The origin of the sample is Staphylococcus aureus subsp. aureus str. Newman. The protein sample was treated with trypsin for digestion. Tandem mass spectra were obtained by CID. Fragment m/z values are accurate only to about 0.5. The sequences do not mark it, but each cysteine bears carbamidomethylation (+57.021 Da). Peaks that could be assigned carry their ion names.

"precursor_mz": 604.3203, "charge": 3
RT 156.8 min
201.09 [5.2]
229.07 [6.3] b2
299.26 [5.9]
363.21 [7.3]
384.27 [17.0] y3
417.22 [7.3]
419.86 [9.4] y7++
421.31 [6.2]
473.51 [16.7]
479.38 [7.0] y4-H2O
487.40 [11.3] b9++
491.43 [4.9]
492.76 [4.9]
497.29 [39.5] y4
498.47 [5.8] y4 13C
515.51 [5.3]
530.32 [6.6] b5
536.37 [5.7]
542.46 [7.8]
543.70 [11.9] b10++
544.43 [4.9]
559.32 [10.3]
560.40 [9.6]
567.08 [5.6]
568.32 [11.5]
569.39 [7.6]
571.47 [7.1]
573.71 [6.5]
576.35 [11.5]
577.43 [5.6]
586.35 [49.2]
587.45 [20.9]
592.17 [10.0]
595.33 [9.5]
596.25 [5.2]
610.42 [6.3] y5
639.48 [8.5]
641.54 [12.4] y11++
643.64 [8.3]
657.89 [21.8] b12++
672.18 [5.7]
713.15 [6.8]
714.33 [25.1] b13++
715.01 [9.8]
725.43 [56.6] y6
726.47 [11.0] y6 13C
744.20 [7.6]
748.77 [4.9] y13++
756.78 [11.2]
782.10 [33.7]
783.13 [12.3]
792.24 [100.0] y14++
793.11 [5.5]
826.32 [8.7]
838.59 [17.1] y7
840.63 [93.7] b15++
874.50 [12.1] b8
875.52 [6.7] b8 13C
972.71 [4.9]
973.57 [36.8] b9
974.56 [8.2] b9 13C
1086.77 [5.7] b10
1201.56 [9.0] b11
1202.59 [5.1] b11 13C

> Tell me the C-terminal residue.
Residue: leucine or isoleucine (L/I).

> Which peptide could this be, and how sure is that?
DISDVTKDVIDILDHL, 99%

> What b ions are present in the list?
b2, b5, b8, b9, b10, b11, b12, b13 and b15.

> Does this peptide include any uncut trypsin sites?
1 (after K7).

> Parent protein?
Adenylate kinase (adk, P65201), residues 200 to 215.